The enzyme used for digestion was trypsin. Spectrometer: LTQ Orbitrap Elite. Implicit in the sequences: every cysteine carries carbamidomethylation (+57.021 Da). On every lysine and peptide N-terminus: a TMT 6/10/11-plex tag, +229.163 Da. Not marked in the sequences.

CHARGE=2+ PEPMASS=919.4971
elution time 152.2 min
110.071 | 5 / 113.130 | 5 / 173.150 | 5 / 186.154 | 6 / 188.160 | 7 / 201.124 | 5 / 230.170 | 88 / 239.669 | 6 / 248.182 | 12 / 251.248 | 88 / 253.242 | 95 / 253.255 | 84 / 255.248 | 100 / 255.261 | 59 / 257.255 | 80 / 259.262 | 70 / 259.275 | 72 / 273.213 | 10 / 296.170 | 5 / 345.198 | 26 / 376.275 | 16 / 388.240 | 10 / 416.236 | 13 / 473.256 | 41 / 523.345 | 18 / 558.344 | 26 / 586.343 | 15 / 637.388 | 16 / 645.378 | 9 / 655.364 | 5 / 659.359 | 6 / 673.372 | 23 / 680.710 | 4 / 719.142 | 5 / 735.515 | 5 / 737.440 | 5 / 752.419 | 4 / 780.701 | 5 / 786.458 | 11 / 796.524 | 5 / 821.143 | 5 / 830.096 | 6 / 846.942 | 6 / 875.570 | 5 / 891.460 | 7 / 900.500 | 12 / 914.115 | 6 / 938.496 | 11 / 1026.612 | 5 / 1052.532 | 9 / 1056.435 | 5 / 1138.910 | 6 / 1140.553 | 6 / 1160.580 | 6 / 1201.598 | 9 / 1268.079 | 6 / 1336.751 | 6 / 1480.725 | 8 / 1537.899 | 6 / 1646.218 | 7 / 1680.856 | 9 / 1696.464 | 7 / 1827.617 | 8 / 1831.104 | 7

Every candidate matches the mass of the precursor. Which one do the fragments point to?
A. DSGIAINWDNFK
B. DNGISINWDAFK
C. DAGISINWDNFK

Selected: C, DAGISINWDNFK. How many b and y ions match? 11 for A, 3 for B and 14 for C.

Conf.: 99%
Marked peaks: tag ion at 230.170, b1 at 345.198, y1 at 376.275, a2 at 388.240, b2 at 416.236, b3 at 473.256, y2 at 523.345, a4 at 558.344, b4 at 586.343, y3 at 637.388, a5 at 645.378, b5-H2O at 655.364, b5 at 673.372, y4 at 752.419, b6 at 786.458, b7 at 900.500, y5 at 938.496, y6 at 1052.532, b9 at 1201.598